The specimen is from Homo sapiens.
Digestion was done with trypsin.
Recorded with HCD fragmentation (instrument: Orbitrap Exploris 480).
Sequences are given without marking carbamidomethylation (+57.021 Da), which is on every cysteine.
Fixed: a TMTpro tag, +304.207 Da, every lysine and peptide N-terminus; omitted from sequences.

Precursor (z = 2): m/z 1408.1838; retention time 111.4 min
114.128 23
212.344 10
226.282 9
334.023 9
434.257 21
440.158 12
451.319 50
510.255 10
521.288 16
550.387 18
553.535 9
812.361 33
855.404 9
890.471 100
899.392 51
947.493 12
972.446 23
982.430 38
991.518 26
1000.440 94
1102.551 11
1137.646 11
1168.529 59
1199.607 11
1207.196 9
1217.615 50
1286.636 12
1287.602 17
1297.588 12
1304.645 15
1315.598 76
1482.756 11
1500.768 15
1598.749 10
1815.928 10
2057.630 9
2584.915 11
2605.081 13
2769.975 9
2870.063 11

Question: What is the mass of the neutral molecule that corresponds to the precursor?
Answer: M = (m/z − 1.00728) × 2 = 2814.353 Da.

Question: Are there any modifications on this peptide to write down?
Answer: Yes, it carries phosphorylation on Y17.

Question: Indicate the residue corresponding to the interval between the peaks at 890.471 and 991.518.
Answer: Gap 101.047: threonine (T), residue mass 101.048.

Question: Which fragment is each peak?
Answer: 434.257: b1 | 440.158: PY(+79.97)V internal | 451.319: y1 | 510.255: PVSPE internal | 521.288: b2 | 550.387: y2 | 812.361: b4 | 890.471: y4 | 899.392: b5 | 972.446: a6 | 982.430: b6-18 | 991.518: y5 | 1000.440: b6 | 1102.551: y6-18 | 1168.529: b8 | 1199.607: y7-18 | 1217.615: y7 | 1286.636: y8-18 | 1287.602: a9 | 1297.588: b9-18 | 1304.645: y8 | 1315.598: b9 | 1482.756: y10-18 | 1500.768: y10 | 1598.749: b12 | 1815.928: y13

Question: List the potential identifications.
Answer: ESMCSTPAFPVSPETPY(+79.97)VK (prob. 99%)

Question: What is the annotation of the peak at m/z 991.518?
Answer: The peak at m/z 991.518 comes from y5, that is, the last 5 residues (TPYVK), charge 1+.

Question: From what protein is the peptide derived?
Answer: Tensin-3 (TNS3, Q68CZ2), residues 839 to 857.